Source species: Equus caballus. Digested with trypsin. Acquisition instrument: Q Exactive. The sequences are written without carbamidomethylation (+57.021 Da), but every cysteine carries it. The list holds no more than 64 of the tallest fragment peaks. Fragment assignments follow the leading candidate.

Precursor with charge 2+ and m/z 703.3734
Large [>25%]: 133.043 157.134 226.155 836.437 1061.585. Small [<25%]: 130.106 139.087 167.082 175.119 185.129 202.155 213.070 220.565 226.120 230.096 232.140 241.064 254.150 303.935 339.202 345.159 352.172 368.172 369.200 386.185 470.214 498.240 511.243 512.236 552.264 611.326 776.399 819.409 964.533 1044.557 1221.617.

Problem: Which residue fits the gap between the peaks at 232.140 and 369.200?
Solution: The observed gap, 137.060, agrees with the residue mass of histidine (H), 137.059.

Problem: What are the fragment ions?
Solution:
- y1 +R, 175.119
- y2 +G, 232.140
- y3 +H, 369.200
- y4 +E, 498.240
- y5 +I, 611.326
- y7 +PQ, 836.437
- y8 +K, 964.533
- y9 +P, 1061.585
- y10 +C, 1221.617
- b2 +AL, 185.129
- b3 +C, 345.159
- y3-NH3, 352.172
- y7-NH3, 819.409
- y9-NH3, 1044.557
- a2, 157.134
- internal PQ, 226.120
- internal PK, 226.155
- internal PQI, 339.202
- internal CPK, 386.185
- immonium C(cam), 133.043

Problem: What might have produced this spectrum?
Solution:
1) ALCPKPQIEHGR 0.99

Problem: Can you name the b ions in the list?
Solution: b2 and b3.